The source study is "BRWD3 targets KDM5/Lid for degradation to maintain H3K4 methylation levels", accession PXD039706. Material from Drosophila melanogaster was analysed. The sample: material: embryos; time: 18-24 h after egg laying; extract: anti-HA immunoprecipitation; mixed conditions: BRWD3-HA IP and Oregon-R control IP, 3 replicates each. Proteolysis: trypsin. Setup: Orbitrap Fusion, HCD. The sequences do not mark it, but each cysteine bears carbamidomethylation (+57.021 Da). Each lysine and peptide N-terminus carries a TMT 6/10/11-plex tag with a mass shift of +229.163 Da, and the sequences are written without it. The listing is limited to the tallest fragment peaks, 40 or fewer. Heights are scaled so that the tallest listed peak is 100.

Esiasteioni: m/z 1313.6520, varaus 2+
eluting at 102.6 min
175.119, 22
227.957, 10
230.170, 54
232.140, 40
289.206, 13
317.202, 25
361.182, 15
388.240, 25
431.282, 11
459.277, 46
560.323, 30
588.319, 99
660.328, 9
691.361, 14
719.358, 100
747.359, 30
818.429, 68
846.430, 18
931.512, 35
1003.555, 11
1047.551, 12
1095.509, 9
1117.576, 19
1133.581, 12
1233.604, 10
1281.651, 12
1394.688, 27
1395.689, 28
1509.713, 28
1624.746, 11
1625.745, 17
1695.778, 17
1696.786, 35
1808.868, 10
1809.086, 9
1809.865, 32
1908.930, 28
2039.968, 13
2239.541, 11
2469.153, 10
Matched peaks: 175.12 = y1 +R; 232.14 = y2 +G; 361.18 = y3 +E; 660.33 = y6 +AVE; 747.36 = y7 +S; 846.43 = y8 +V; 1133.58 = y11 +SSI; 1394.69 = y13 +NF; 1509.71 = y14 +D; 1624.75 = y15 +D; 1695.78 = y16 +A; 1808.87 = y17 +L; 317.20 = b1 +S; 388.24 = b2 +A; 459.28 = b3 +A; 588.32 = b4 +E; 719.36 = b5 +M; 818.43 = b6 +V; 931.51 = b7 +L; 1117.58 = b9 +AD; 289.21 = a1; 431.28 = a3; 560.32 = a4; 691.36 = a5; 230.17 = intact tag; 1395.69 = y13 13C; 1625.75 = y15 13C; 1696.79 = y16 13C
Peptide candidates:
#1 SAAEMVLADDNFSSIVSAVEEGR (prob. 0.99)
Chemical formula: C108[13C]4H181N28[15N]O41S | Theoretical neutral mass: 2625.2795 Da | Share of listed intensity explained: 84% | Cleavages seen: 17 of 22 | Protein: Calcium-transporting ATPase sarcoplasmic/endoplasmic reticulum type (SERCA, P22700) | Residues: 729-751 | Measured neutral mass: 2625.289 Da | Order not fixed by the main ion series: N11-F12, S13-I15, A18-E20